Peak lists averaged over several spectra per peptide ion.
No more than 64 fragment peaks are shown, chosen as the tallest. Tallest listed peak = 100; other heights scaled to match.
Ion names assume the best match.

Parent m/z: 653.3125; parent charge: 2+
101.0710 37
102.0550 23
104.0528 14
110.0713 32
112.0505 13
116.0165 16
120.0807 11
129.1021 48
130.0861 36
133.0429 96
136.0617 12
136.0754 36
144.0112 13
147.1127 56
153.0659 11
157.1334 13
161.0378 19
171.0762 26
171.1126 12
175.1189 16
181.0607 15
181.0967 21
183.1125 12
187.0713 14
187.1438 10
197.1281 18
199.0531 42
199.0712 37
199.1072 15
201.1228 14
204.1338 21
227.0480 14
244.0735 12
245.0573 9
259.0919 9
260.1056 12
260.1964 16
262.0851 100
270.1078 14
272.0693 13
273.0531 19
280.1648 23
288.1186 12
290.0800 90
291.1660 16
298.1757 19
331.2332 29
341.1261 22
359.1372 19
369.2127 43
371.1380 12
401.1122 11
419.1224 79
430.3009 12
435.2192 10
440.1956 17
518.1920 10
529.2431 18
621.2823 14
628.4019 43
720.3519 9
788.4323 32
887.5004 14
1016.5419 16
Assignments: imm(E) 102.0550, y1-H2O+ 129.1021, y1-NH3+ 130.0861, a1+ 133.0429, y1+ 147.1127, int VA 171.1126, int PT-H2O 181.0967, int TV-H2O 183.1125, int PT 199.1072, int TV 201.1228, int EE 259.0919, int VC(cam) 260.1056, y2+ 260.1964, a2+ 262.0851, b2-H2O+ 272.0693, int PTV-H2O 280.1648, b2+ 290.0800, int PTV 298.1757, y3+ 331.2332, int C(cam)PT-H2O 341.1261, int C(cam)PT 359.1372, int PTVA 369.2127, b3-H2O+ 401.1122, b3+ 419.1224, y4+ 430.3009, b4+ 518.1920, y6+ 628.4019, y7+ 788.4323, y8+ 887.5004, y9+ 1016.5419
Candidate: C(cam)EEVC(cam)PTVAIK
Confidence in the match: 99%
Also possible: none found
Modifications: carbamidomethylation on C1 and carbamidomethylation on C5
Monoisotopic mass: 1304.6105 Da
Order taken from the database: C1-E2, P6-T7

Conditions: Organism of origin: Escherichia coli. Precursor fragmentation: HCD.